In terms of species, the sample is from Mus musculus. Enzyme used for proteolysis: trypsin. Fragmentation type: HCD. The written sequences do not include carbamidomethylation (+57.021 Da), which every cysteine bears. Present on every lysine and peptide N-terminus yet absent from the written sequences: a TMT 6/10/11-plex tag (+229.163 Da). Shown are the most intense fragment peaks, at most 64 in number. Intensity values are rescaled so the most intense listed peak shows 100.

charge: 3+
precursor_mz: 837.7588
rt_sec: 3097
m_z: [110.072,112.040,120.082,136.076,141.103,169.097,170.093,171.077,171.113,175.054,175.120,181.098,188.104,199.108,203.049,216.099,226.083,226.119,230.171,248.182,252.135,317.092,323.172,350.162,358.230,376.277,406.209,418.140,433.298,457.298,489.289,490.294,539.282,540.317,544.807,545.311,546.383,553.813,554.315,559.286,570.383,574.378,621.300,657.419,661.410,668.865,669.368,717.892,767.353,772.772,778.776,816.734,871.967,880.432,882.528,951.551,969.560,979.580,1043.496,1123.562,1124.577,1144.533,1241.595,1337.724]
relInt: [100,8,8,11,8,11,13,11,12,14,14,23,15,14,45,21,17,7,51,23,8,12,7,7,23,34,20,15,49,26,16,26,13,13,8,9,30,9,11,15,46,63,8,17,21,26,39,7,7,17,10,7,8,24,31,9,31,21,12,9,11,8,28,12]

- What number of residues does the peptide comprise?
  Residue count: 18.

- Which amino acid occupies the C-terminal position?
  The residue is lysine (K).

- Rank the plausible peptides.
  {"QVLPSGASHFT(ph)PPQT(ph)PTK": 0.95}

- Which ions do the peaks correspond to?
  110.072 is imm. H | 120.082 is imm. F | 216.099 is SGA internal | 230.171 is tag ion | 323.172 is PPQ internal | 358.230 is b1 | 376.277 is y1 | 457.298 is b2 | 490.294 is y7-H3PO4++ | 539.282 is y7++ | 544.807 is b9-H2O++ | 545.311 is b9-H2O++ 13C | 553.813 is b9++ | 554.315 is b9++ 13C | 570.383 is b3 | 574.378 is y3 | 657.419 is y4-H3PO4 | 668.865 is b11-H3PO4++ | 669.368 is b11-H3PO4++ 13C | 882.528 is b7 | 951.551 is b8-H2O | 969.560 is b8 | 979.580 is y7-H3PO4